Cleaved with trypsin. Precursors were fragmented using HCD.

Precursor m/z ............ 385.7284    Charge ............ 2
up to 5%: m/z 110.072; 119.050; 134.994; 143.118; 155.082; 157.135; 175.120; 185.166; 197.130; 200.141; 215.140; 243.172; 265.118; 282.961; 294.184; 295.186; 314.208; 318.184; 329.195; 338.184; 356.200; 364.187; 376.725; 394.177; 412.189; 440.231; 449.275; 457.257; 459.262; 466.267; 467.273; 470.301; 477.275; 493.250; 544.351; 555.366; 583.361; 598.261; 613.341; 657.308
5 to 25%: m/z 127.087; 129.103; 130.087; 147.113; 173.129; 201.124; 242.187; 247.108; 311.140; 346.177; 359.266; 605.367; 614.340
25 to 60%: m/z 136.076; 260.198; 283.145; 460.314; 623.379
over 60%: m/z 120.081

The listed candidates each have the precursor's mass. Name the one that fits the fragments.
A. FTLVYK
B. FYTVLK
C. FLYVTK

B

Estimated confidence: very strong, 99%
Annotation:
mz,ion
120.08,F immonium
136.08,Y immonium
460.31,y4
283.15,a2
260.20,y2
623.38,y5
147.11,y1
201.12,int TV
346.18,int YTV-18
129.10,y1-18
605.37,y5-18
130.09,y1-17
173.13,int TV-28
359.27,y3
242.19,y2-18
247.11,int YT-18
311.14,b2
394.18,b3-18
364.19,int YTV
314.21,int TVL
265.12,int YT
412.19,b3
477.28,int YTVL
376.73,prec-18(2+)
493.25,b4-18
243.17,y2-17